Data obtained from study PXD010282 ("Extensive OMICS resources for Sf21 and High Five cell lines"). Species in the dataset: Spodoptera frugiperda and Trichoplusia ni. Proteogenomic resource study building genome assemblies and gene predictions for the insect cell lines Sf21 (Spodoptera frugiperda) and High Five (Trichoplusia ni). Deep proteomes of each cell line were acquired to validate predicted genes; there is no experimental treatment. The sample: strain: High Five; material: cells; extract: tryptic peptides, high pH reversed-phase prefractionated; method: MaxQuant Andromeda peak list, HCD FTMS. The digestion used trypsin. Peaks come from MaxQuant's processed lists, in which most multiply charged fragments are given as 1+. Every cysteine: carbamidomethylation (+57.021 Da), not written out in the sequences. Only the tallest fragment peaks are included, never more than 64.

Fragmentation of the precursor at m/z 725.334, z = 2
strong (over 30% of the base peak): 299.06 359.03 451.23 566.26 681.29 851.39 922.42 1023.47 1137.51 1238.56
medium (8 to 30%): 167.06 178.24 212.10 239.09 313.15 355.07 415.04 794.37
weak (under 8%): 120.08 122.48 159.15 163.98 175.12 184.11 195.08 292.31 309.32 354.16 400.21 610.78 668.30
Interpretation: NPTNTAGLN[Deamidated]DFER (prob. 0.99)
Mods: deamidation on N9; Molecular formula: C60H92N18O24; Calculated mass: 1448.6532 Da; Bonds covered: 10 of 12; Measured neutral mass: 1448.653 Da; Residues the ladder does not order: N1-P2, F11-E12
Fragment annotation:
- imm F, 120.08
- y1, 175.12
- a2, 184.11
- b2-17, 195.08
- b2, 212.10
- b3, 313.15
- y3, 451.23
- y4, 566.26
- y11-18^2, 610.78
- y5, 681.29
- y6, 794.37
- y7, 851.39
- y8, 922.42
- y9, 1023.47
- y10, 1137.51
- y11, 1238.56